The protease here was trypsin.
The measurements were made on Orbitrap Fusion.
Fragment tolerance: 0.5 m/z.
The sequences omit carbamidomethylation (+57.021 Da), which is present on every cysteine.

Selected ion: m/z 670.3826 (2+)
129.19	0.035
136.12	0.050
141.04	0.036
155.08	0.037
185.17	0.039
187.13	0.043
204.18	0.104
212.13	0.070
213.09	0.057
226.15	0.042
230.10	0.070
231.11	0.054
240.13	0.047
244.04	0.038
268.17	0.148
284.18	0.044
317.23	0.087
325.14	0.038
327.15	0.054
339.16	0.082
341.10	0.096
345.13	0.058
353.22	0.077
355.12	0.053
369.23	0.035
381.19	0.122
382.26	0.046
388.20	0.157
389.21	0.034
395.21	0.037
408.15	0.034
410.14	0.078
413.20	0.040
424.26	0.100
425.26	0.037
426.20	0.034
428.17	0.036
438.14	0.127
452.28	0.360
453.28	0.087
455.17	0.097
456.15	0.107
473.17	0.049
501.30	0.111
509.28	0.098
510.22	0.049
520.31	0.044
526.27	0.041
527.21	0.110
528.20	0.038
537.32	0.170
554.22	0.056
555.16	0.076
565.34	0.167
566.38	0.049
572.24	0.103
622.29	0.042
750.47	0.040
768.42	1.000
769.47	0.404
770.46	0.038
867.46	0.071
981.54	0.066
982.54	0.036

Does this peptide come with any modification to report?
Modifications to report: none.

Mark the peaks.
187.13 [y2-NH3], 204.18 [y2], 212.13 [b3-H2O], 230.10 [b3], 317.23 [y3], 341.10 [b4-H2O], 388.20 [y4], 389.21 [y4+i], 455.17 [b5-H2O], 456.15 [b5-NH3], 473.17 [b5], 501.30 [y5], 554.22 [b6-H2O], 555.16 [b6-NH3], 572.24 [b6], 750.47 [y8-H2O], 768.42 [y8], 769.47 [y8+i], 867.46 [y9], 981.54 [y10], 982.54 [y10+i]

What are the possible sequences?
AGTENVPGIIALGK
Probability correct: 99%

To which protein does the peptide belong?
Cysteine desulfurase (Tery_4134, Q10X82), residues 235 to 248 (shared; other genes: 1).